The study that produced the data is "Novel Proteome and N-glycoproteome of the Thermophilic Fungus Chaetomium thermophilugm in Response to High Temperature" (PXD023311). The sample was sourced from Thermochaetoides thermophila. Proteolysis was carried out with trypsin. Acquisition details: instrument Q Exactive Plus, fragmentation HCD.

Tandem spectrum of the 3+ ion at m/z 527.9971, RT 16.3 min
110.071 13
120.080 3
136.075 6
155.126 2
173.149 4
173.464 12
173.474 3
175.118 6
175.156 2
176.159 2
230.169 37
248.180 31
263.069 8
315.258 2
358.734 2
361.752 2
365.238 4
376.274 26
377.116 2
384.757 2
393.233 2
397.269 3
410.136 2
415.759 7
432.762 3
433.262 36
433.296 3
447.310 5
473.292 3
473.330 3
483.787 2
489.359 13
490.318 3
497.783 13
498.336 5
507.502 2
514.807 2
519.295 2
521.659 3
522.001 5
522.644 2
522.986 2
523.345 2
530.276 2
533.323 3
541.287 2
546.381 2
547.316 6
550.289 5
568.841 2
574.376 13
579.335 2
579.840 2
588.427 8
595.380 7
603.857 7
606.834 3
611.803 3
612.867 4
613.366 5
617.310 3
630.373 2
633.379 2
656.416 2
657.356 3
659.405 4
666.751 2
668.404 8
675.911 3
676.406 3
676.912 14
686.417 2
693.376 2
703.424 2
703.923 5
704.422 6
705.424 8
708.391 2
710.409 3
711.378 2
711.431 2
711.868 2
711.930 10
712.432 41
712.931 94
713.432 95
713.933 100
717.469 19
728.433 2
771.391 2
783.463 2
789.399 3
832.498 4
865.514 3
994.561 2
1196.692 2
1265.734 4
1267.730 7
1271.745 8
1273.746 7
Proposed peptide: [+229.1629]-YK[+229.1629]DEVLK[+229.1629]
Match confidence: 99%
Other candidates: nothing close
Mods: a TMT 6/10/11-plex tag on the N-terminus, a TMT 6/10/11-plex tag on K2 and a TMT 6/10/11-plex tag on K7; Theoretical neutral mass: 1580.9746 Da; Mass error: -3.3 ppm; Backbone bonds with an ion: 6 of 6; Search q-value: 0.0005; Taxon: Chaetomium thermophilum; Neutral mass: 1580.969 Da
Fragment ions: 230.17 cleaved tag; 433.26 b(3) 2+; 376.27 y(1); 717.47 y(4); 497.78 b(4) 2+; 489.36 y(2); 588.43 y(3); 603.86 b(6) 2+; 595.38 y(6) 2+; 547.32 b(5) 2+; 136.08 Y immonium; 365.24 a(1); 832.50 y(5); 865.51 b(3); 393.23 b(1); 994.56 b(4)